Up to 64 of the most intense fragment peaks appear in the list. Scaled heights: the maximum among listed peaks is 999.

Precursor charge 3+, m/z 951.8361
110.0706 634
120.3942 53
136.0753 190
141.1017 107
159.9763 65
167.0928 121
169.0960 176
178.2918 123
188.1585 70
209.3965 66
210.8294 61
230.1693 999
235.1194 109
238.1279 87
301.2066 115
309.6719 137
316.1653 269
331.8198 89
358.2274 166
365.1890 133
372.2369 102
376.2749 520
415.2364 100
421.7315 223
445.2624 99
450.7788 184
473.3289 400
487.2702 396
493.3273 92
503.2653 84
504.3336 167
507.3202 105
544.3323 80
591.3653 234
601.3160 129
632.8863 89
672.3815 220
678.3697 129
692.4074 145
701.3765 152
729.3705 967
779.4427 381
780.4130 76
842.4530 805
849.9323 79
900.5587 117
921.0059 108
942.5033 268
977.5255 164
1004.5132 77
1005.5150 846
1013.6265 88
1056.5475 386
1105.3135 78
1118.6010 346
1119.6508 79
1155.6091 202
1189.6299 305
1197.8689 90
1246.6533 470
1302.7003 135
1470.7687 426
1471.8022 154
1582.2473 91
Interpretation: (+229.16)-AADNQIYIAGHPAFVNYSTSQK(+229.16)
Match probability: 99%
Molecular formula: C123[13C]8H199N31[15N]2O38
Monoisotopic mass: 2852.4863 Da
Precursor mass error: +0.1 ppm
Share of listed intensity explained: 71%
Bonds covered: 19 of 21
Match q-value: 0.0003
Neutral mass: 2852.486 Da
Specificity: one end was not made by the enzyme
Fragment assignments: 110.0706 (imm H), 136.0753 (imm Y), 141.1017 (int(PA-CO)), 169.0960 (int(PA)), 230.1693 (intact tag), 235.1194 (int(HP)), 301.2066 (b1), 316.1653 (int(PAF)), 376.2749 (y1), 487.2702 (b3), 504.3336 (y2), 591.3653 (y3), 601.3160 (b4), 692.4074 (y4), 701.3765 (a5), 729.3705 (b5), 779.4427 (y5), 842.4530 (b6), 849.9323 (b14++), 942.5033 (y6), 977.5255 (a7), 1005.5150 (b7), 1056.5475 (y7), 1118.6010 (b8), 1155.6091 (y8), 1189.6299 (b9), 1246.6533 (b10), 1302.7003 (y9), 1470.7687 (y11)

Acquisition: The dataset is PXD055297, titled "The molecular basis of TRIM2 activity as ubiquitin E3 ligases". Species listed for the study: Homo sapiens and Mus musculus. Sample details: method: TMT isobaric labelling, high pH reversed-phase fractionation, nanoLC-MS/MS DDA; fraction: fraction 3. The peptides result from digestion with trypsin. For these spectra the fragmentation method was HCD.